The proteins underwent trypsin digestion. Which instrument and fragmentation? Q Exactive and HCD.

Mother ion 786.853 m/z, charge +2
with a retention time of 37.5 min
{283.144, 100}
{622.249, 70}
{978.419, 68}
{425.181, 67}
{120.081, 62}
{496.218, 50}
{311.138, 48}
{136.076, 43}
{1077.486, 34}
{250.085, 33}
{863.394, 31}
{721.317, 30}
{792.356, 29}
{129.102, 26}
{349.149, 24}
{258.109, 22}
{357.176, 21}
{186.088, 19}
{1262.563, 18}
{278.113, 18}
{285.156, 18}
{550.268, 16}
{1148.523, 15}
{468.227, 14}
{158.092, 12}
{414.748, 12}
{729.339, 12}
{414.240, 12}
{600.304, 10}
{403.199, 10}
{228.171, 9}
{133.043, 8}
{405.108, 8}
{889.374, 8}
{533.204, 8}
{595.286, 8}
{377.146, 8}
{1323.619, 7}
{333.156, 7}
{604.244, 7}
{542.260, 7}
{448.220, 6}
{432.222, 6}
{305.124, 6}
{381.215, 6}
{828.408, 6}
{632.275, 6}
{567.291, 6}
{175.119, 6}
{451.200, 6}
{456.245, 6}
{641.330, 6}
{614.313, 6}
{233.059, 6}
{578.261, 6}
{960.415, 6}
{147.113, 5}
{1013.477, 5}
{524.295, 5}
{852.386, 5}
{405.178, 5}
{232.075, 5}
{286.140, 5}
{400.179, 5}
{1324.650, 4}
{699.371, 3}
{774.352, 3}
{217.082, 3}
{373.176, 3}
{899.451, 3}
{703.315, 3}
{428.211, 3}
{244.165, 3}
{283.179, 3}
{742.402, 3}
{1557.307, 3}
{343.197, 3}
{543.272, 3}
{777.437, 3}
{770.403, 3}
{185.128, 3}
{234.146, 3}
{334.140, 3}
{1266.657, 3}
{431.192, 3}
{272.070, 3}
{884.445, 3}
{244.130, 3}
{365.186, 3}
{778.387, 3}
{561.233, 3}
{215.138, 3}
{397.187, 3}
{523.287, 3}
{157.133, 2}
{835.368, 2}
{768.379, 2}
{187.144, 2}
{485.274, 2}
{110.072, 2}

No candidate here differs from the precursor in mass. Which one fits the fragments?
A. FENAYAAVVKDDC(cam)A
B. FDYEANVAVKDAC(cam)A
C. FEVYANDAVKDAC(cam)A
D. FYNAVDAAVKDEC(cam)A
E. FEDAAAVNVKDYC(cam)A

Candidate D. The b and y ions that match come to 2 for A, 2 for B, 2 for C, 15 for D and 2 for E.

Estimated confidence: confident, 99%
Identified fragments: 120.081: Imm-F | 133.043: Imm-C(cam) | 136.076: Imm-Y | 158.092: NA-CO internal | 186.088: NA internal | 228.171: VK internal | 232.075: y2-H2O | 244.130: KD internal | 250.085: y2 | 258.109: DAA internal | 278.113: YN internal | 283.144: a2 | 285.156: NAV internal | 286.140: AVD internal | 311.138: b2 | 343.197: VKD internal | 349.149: YNA internal | 357.176: AVDA internal | 397.187: a3 | 400.179: NAVD internal | 405.108: DEC(cam) internal | 425.181: b3 | 448.220: YNAV internal | 468.227: a4 | 496.218: b4 | 533.204: KDEC(cam) internal | 567.291: a5 | 578.261: b5-NH3 | 595.286: b5 | 604.244: y5-H2O | 622.249: y5 | 721.317: y6 | 792.356: y7 | 835.368: b8-NH3 | 852.386: b8 | 863.394: y8 | 960.415: y9-H2O | 978.419: y9 | 1077.486: y10 | 1148.523: y11 | 1262.563: y12 | 1323.619: b12